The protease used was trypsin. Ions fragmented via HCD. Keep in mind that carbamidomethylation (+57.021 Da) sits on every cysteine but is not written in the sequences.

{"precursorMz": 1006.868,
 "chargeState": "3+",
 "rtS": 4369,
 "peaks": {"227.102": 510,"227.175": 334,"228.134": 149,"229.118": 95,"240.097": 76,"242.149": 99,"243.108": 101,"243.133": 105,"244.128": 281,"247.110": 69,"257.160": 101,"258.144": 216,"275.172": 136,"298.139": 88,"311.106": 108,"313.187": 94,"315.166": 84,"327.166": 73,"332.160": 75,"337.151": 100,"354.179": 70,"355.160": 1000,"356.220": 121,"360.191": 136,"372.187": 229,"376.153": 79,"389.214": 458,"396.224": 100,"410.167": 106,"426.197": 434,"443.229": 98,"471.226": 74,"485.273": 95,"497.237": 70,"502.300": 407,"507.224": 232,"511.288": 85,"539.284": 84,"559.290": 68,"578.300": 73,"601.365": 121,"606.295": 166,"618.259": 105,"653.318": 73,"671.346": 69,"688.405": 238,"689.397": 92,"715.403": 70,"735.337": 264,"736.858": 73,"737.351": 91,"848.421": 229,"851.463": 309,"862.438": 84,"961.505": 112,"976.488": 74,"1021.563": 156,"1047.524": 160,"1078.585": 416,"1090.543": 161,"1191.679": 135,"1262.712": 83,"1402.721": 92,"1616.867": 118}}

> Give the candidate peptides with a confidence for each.
LLEPVYM(+15.99)VEIQAPEQALGGIYSVLNQK 0.99

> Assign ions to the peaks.
275.17 = y2, 389.21 = y3, 502.30 = y4, 601.37 = y5, 688.41 = y6, 851.46 = y7, 1021.56 = y9, 511.29 = y9^2, 1078.59 = y10, 1191.68 = y11, 1262.71 = y12, 1616.87 = y15, 227.18 = b2, 356.22 = b3, 715.40 = b6, 862.44 = b7, 961.51 = b8, 1090.54 = b9, 1402.72 = b12, 257.16 = y2-18, 258.14 = y2-17, 372.19 = y3-17, 485.27 = y4-17, 227.10 = int(EP), 228.13 = int(LN), 229.12 = int(VE), 242.15 = int(IQ), 243.11 = int(NQ), 243.13 = int(LE), 247.11 = int(M(+15.99)V), 298.14 = int(APE), 311.11 = int(YM(+15.99)), 313.19 = int(IQA), 337.15 = int(PEQ-18), 355.16 = int(PEQ), 360.19 = int(PVY), 376.15 = int(M(+15.99)VE), 426.20 = int(QAPE), 507.22 = int(PVYM(+15.99)), 539.28 = int(PEQAL), 606.30 = int(PVYM(+15.99)V), 735.34 = int(PVYM(+15.99)VE)